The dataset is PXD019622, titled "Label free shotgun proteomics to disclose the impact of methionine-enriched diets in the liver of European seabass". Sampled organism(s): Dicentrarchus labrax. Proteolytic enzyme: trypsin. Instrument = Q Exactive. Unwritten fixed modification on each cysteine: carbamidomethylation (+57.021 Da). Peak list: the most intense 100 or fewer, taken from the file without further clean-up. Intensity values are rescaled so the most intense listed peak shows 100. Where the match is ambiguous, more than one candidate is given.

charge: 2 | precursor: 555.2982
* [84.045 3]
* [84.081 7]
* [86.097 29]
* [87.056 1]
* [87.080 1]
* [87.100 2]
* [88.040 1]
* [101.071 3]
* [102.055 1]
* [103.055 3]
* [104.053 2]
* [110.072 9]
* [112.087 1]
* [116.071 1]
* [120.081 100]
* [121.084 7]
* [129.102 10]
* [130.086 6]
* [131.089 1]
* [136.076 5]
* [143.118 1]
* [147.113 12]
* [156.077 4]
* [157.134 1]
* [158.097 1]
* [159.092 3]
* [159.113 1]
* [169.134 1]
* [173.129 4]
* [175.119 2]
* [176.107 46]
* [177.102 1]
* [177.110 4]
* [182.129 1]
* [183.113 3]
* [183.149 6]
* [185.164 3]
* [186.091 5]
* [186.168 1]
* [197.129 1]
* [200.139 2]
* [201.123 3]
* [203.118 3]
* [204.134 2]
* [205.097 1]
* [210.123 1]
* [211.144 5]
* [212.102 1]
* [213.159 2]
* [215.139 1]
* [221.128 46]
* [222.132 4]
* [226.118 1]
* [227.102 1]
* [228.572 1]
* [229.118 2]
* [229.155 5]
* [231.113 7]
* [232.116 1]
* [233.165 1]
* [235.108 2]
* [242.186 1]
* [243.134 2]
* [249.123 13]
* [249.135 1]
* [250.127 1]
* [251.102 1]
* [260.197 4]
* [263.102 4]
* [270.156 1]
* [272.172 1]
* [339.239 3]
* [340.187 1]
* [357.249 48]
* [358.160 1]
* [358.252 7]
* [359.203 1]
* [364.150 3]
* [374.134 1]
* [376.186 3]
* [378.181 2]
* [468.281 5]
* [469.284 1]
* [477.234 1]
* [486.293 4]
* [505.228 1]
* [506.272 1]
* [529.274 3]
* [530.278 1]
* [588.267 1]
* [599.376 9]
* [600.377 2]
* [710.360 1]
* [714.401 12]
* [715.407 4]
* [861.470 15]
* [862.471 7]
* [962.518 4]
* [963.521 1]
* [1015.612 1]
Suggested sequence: FTFDLEPLK - firm
Modifications: none
Error: +1.2 ppm
Explained intensity: 75%
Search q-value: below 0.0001
Protein: Spermatogenesis-associated serine-rich protein 2 (spats2, A0A8P4GMV6)
Position in protein: 342-350
Taxon: Dicentrarchus labrax
Precursor neutral mass: 1108.582 Da
What each peak is:
120.08 imm F
357.25 y3
221.13 a2
86.10 imm L/I
861.47 y7
249.12 b2
147.11 y1
714.40 y6
129.10 y1-H2O
599.38 y5
231.11 b2-H2O
358.25 y3+i
121.08 imm F+i
862.47 y7+i
84.08 imm K-NH3
183.15 internal-PL-CO
130.09 y1-NH3
211.14 internal-PL
468.28 y4-H2O
260.20 y2
222.13 a2+i
715.41 y6+i
486.29 y4
263.10 internal-FD
962.52 y8
84.05 imm E-H2O
364.15 internal-TFD
201.12 internal-DL-CO
339.24 y3-H2O
376.19 internal-FDL
600.38 y5+i
229.12 internal-DL
243.13 internal-LE
235.11 internal-FD-CO
87.10 imm L/I+i
378.18 b3-H2O
250.13 b2+i
963.52 y8+i
102.06 imm E
227.10 internal-EP
358.16 internal-DLE
340.19 internal-LEP
215.14 internal-LE-CO
232.12 b2-H2O+i
88.04 imm D
505.23 internal-FDLE
477.23 internal-TFDL
242.19 y2-H2O
469.28 y4-H2O+i
131.09 y1-NH3+i